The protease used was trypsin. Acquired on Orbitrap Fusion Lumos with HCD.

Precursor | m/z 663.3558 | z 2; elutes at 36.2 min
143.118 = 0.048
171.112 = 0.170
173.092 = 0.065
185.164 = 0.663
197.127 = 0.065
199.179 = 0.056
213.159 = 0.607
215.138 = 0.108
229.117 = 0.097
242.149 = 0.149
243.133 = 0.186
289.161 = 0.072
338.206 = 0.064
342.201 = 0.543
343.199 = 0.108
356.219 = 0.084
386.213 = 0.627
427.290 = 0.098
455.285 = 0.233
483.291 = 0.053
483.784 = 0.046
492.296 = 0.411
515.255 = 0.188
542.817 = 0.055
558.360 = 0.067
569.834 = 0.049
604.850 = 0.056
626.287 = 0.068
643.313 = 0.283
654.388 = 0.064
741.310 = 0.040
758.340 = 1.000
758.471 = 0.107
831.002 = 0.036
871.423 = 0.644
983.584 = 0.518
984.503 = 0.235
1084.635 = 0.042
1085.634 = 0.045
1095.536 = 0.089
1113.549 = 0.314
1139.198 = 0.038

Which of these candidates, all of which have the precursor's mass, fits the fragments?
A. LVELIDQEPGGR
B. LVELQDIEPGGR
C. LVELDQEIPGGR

A: LVELIDQEPGGR. Matching the b and y ions to the spectrum gives 11 for A, 9 for B and 8 for C.

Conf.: confident, 99%
Annotation: 758.340 -> y7+; 185.164 -> a2+; 871.423 -> y8+; 386.213 -> y4+; 213.159 -> b2+; 342.201 -> b3+; 1113.549 -> y10+; 643.313 -> y6+; 984.503 -> y9+; 455.285 -> b4+; 515.255 -> y5+; 243.133 -> int(EL); 215.138 -> int(EL-CO); 427.290 -> a4+; 229.117 -> int(VE); 1095.536 -> y10-H2O+; 356.219 -> int(ELI); 289.161 -> y3+; 626.287 -> y6-NH3+; 338.206 -> int(ELI-H2O); 741.310 -> y7-NH3+
Looks chimeric with: VAATPQTVGQILK, 2+, precursor 663.39. Ions: 171.112 -> b2+; 242.149 -> b3+; 343.199 -> b4+; 558.360 -> y5+; 758.471 -> y7+; 983.584 -> y9+; 1084.635 -> y10+